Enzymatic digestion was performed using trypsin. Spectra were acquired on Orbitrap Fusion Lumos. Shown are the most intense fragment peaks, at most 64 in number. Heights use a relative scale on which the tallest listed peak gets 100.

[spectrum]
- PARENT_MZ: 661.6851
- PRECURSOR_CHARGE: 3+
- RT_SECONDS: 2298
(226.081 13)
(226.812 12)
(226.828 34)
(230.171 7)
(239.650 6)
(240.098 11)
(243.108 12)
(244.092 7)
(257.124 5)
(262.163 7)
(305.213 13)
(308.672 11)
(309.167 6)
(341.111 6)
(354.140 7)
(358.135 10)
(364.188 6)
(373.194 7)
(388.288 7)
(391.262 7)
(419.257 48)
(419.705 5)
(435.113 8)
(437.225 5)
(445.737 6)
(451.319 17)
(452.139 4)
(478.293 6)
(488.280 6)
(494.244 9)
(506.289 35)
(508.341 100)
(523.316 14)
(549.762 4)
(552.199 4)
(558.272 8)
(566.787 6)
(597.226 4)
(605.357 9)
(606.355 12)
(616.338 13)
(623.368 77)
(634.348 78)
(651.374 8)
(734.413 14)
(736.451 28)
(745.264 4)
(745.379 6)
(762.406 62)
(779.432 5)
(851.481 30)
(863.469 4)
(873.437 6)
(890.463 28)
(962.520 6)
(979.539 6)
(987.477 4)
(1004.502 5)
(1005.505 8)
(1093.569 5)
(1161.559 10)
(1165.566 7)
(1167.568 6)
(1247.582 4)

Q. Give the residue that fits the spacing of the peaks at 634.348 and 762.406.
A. A gap of 128.058 fits glutamine (Q), residue mass 128.059.

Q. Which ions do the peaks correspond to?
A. 451.32 [y1 +K[+304.2071]] | 508.34 [y2 +G] | 623.37 [y3 +S[+27.9949]] | 736.45 [y4 +L] | 851.48 [y5 +D] | 979.54 [y6 +Q] | 419.26 [b1 +[+304.2071]-N] | 506.29 [b2 +S] | 634.35 [b3 +Q] | 762.41 [b4 +Q] | 890.46 [b5 +Q] | 1004.50 [b6 +N] | 1247.58 [b8 +QD] | 605.36 [y3-H2O] | 488.28 [b2-H2O] | 616.34 [b3-H2O] | 745.38 [b4-NH3] | 873.44 [b5-NH3] | 987.48 [b6-NH3] | 391.26 [a1] | 478.29 [a2] | 606.36 [a3] | 734.41 [a4] | 243.11 [internal QN] | 244.09 [internal QD] | 257.12 [internal QQ] | 358.14 [internal NQD] | 305.21 [cleaved tag]

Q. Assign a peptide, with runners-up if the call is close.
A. [+304.2071]-NSQQQNQDLS[+27.9949]GK[+304.2071]
Chance of being right: 90%